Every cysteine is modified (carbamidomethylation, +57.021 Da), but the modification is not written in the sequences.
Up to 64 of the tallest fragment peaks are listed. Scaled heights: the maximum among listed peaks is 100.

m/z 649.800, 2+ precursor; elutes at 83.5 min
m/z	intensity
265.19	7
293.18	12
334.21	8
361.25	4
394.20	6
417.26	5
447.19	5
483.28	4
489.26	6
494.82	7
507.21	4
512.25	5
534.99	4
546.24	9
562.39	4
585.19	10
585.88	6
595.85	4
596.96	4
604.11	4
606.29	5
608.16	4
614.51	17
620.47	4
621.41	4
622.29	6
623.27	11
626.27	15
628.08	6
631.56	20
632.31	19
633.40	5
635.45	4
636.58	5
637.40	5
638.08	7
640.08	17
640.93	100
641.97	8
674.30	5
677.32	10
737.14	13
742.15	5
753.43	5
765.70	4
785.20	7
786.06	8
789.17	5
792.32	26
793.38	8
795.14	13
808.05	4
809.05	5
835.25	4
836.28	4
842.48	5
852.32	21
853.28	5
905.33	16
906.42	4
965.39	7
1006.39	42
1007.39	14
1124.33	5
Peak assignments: b2 293.18, b3 394.20, y3 417.26, b4-H2O 489.26, b4 507.21, y4 546.24, b5 622.29, parent-H2O²⁺ 640.93, y5 677.32, y6 792.32, y6 13C 793.38, y7 905.33, y7 13C 906.42, y8 1006.39, y8 13C 1007.39
Matches:
1. YETLDMEEIR [99%]
Molecular formula: C55H87N13O21S | Monoisotopic mass: 1297.5860 Da | Share of listed intensity explained: 43% | Cleavages seen: 6 of 9 | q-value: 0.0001 | Precursor neutral mass: 1297.585 Da

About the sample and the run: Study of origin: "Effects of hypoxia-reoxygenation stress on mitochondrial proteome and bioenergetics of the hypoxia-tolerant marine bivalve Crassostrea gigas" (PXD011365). The sample is from Magallana gigas. Sample details: material: gill mitochondria; extract: phosphoprotein-enriched mitochondrial proteins. Enzymatic digestion was performed using trypsin. Fragment ions were generated by CID. Fragments were measured at unit resolution, so match them within 0.5 m/z.